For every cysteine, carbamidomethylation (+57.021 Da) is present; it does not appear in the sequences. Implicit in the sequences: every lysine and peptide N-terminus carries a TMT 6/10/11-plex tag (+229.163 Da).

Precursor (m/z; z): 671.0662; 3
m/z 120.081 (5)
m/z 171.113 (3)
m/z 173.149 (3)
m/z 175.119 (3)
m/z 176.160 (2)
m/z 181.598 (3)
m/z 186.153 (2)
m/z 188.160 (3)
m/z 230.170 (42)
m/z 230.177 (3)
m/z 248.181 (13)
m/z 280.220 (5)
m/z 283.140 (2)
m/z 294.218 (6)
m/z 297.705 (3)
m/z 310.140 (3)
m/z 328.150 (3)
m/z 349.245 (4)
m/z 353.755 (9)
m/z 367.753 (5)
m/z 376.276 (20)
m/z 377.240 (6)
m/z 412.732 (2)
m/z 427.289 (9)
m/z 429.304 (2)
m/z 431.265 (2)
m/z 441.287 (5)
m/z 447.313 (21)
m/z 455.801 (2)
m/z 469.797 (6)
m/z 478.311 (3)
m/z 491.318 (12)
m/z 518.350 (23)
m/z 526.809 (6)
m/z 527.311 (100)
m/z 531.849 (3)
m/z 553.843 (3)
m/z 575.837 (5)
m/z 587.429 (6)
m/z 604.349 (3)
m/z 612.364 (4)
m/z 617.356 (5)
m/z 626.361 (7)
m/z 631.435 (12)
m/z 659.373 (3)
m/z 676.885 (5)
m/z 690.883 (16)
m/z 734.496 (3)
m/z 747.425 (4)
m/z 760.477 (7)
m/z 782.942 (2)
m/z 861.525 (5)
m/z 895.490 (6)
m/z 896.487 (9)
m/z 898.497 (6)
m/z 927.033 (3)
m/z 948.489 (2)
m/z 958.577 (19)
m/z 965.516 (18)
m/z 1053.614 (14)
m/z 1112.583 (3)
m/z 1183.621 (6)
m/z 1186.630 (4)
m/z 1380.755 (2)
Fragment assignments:
ion	m/z
y1 +K	376.28
y2 +A	447.31
y3 +A	518.35
y4 +L	631.44
y5 +E	760.48
y6 +T	861.53
y6++	431.27
y7 +P	958.58
b1 +K	587.43
b1++	294.22
b2 +F	734.50
b2++	367.75
b3++ +F	441.29
b4++ +G	469.80
b5 +D	1053.61
b5++	527.31
b6++ +P	575.84
b7++ +T	626.36
b8 +E	1380.76
b8++	690.88
b9++ +L	747.43
b10++ +A	782.94
y2-H2O	429.30
b7-H2O++	617.36
internal PTE-H2O	310.14
internal PTE	328.15
immonium F	120.08
intact tag	230.17
Sequence: KFFGDPTELAAK (99%)
Elemental formula: C86[13C]12H154N17[15N]3O24; Monoisotopic mass: 2010.1758 Da; Precursor mass error: +0.5 ppm; Bonds covered: 11 of 11; Neutral mass: 2010.177 Da; Residues the ladder does not order: none

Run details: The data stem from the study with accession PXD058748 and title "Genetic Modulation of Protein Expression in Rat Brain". Taxon: Rattus norvegicus. Sample details: material: whole brain. Proteolytic enzyme: trypsin. For these measurements the instrument was Orbitrap Fusion and fragmentation was done by HCD.